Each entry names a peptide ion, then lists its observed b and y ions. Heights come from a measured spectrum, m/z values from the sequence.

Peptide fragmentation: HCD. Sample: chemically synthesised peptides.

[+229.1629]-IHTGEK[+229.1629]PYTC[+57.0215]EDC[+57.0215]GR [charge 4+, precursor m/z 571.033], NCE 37
[562.845,100](b6++) [375.566,61](b6+++) [392.171,61](y3)
[796.271,53](y6) [897.319,53](y7) [480.313,43](b2)
[343.254,41](b1) [636.241,36](y5) [507.198,32](y4)
[384.216,31](b5++) [1157.435,29](y9) [240.660,28](b2++)
[175.119,21](y1) [407.917,21](b7+++) [1060.382,20](y8)
[850.882,19](y12++) [291.184,18](b3++) [319.695,18](b4++)
[757.850,15](y10++) [692.903,13](b8++) [767.425,13](b5)
[232.140,8](y2) [579.221,7](y9++) [743.427,7](b9++)
[901.406,6](y13++) [638.382,5](b4) [398.639,4](y6++)
[462.271,4](b8+++) [581.361,4](b3) [611.371,3](b7++)
[703.004,3](b14+++) [822.371,3](y11++)

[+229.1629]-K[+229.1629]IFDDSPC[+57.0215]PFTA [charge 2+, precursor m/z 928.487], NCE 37
[582.837,100](b6++) [587.428,87](b1) [1077.635,87](b5)
[711.379,76](b8++) [962.608,50](b4) [631.363,39](b7++)
[1164.667,34](b6) [700.512,29](b2) [435.224,26](y4)
[191.103,24](y2) [847.581,16](b3) [1421.750,11](b8)
[338.171,8](y3) [595.254,3](y5) [833.439,3](b10++)
[1261.719,3](b7)

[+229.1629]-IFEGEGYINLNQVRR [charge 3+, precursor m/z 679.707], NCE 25
[932.002,100](b14++) [616.847,67](y10++) [709.879,67](y12++)
[847.934,67](y14++) [175.119,33](y1) [805.429,33](b5)
[1025.514,33](b7)

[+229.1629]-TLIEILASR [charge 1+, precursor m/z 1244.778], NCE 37
[686.429,100](b4) [799.513,56](b5) [912.597,43](b6)
[444.302,31](b2) [557.386,30](b3) [983.634,24](b7)
[559.356,21](y5) [331.218,15](b1) [1070.666,10](b8)
[175.119,9](y1) [262.151,4](y2) [333.188,4](y3)
[446.272,4](y4) [914.567,4](y8) [688.399,3](y6)
[801.483,2](y7)

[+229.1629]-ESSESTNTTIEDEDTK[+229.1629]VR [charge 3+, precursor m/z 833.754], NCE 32
[366.750,100](y4++) [488.785,92](y6++) [175.119,33](y1)
[546.298,30](y7++) [359.213,26](b1) [424.264,21](y5++)
[662.319,21](b4) [1163.071,19](b17++) [1071.024,18](y17++)
[1220.632,18](y8) [749.352,14](b5) [964.442,14](b7)
[850.399,13](b6) [919.471,12](y14++) [667.362,11](y9++)
[768.409,11](y11++) [1091.589,11](y7) [1166.537,10](b9)
[446.245,9](b2) [610.820,9](y8++) [717.885,9](y10++)
[732.493,9](y4) [976.562,9](y6) [1065.490,9](b8)
[1523.691,8](b12) [1027.508,7](y16++) [274.187,6](y2)
[825.431,6](y12++) [1113.537,6](b16++) [847.520,5](y5)
[875.955,5](y13++) [1333.716,5](y9) [316.226,4](y3++)
[1408.664,4](b11) [1767.761,4](b14)

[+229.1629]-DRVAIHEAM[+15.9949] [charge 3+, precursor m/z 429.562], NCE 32
[461.277,100](b6++) [525.798,56](b7++) [166.053,26](y1)
[392.748,22](b5++) [561.317,19](b8++) [784.488,12](b5)
[237.090,8](y2) [336.206,6](b4++) [251.153,4](b2++)
[345.197,4](b1) [671.404,4](b4) [921.547,1](b6)

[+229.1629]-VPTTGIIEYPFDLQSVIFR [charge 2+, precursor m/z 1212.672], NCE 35
[329.239,100](b1) [862.515,54](y7) [1221.663,37](y10)
[1384.726,21](y11) [1040.619,17](b8) [1513.769,16](y12)
[798.492,15](b6) [1626.853,15](y13) [685.408,10](b5)
[911.576,9](b7) [175.119,8](y1) [1562.830,7](b12)
[1796.958,7](y15) [628.387,6](b4) [527.339,5](b3)
[977.541,4](y8) [1048.557,4](y18++) [322.187,3](y2)
[435.271,3](y3) [621.372,3](y5) [749.430,3](y6)
[1739.937,3](y14) [1898.006,3](y16) [426.291,2](b2)
[534.340,2](y4) [1124.610,2](y9) [1447.803,1](b11)
[1999.053,1](y17)

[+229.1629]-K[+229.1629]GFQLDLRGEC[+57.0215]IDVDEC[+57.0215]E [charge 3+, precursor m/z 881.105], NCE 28
[1167.612,100](b16++) [308.091,93](y2) [574.347,81](b6++)
[996.043,79](b13++) [1103.091,63](b15++) [1045.577,51](b14++)
[881.987,37](b11++) [938.529,21](b12++) [1494.620,14](y12)
[148.060,12](y1) [552.161,12](y4) [708.940,12](b8++)
[801.972,12](b10++) [1147.688,12](b6) [437.134,7](y3)
[460.292,7](b4++) [516.834,5](b5++) [651.229,5](y5)

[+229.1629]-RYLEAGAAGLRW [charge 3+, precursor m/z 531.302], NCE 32
[531.301,100](b8++) [559.811,4](b9++) [602.341,3](y5)
[730.399,3](y7) [801.437,3](y8) [396.234,2](b4++)
[616.353,2](b10++) [495.782,2](b7++) [673.378,1](y6)
[460.264,1](b6++) [1118.616,1](b9) [431.753,1](b5++)
[930.479,1](y9) [193.639,1](b1++) [205.097,1](y1)
[791.461,1](b4) [919.520,1](b6) [275.171,1](b2++)
[474.282,1](y3) [990.557,1](b7) [1043.563,1](y10)
[301.674,1](y5++) [331.713,1](b3++) [662.419,1](b3)
[386.271,1](b1) [694.404,1](b11++) [361.198,1](y2)
[1061.594,1](b8)

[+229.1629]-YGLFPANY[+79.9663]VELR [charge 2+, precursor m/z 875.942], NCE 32
[710.407,100](b4) [1041.476,75](y8) [563.339,70](b3)
[288.203,56](y2) [175.119,39](y1) [393.234,39](b1)
[450.255,30](b2) [1188.545,22](y9) [1358.650,22](y11)
[1463.681,13](b10) [878.497,11](b6) [1576.765,9](b11)
[992.540,8](b7) [944.424,7](y7) [1301.629,7](y10)
[417.246,6](y3) [1235.570,6](b8) [873.387,5](y6)
[516.314,4](y4) [521.242,4](y8++) [1334.638,4](b9)
[759.344,3](y5) [807.460,2](b5) [594.776,1](y9++)

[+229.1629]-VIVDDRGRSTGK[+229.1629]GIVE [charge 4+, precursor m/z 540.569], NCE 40
[501.953,100](y12+++) [656.418,46](b4) [463.611,21](y11+++)
[442.323,19](b2) [540.295,17](y13+++) [329.239,16](b1)
[148.060,9](y1) [464.277,7](b6++) [247.129,6](y2)
[616.862,5](y10++) [611.013,4](y15+++) [638.383,3](b14+++)
[771.445,3](b5) [541.391,2](b3) [573.318,2](y14+++)
[664.878,2](b10++) [752.426,1](y12++) [809.939,1](y13++)

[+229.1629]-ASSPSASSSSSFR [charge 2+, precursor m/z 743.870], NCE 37
[1012.469,100](y10) [175.119,84](y1) [1186.533,76](y12)
[301.207,75](b1) [475.271,67](b3) [388.239,60](b2)
[730.393,50](b6) [1099.501,39](y11) [659.356,30](b5)
[817.425,25](b7) [904.457,22](b8) [991.489,21](b9)
[409.219,18](y3) [915.417,18](y9) [1165.553,17](b11)
[757.348,16](y7) [1078.521,13](b10) [322.187,11](y2)
[670.315,10](y6) [828.385,10](y8) [583.283,8](y5)
[496.251,7](y4) [506.738,5](y10++)

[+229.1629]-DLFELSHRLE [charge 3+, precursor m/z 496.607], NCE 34
[458.281,100](b2) [641.337,86](y5) [605.350,73](b3)
[734.392,72](b4) [554.305,41](y4) [345.197,33](b1)
[277.656,31](y4++) [321.172,29](y5++) [754.421,28](y6)
[417.246,19](y3) [377.714,13](y6++) [883.463,9](y7)
[847.476,6](b5) [614.338,5](b8++) [148.060,4](y1)
[261.145,3](y2) [442.235,2](y7++) [934.508,2](b6)
[536.287,1](b7++)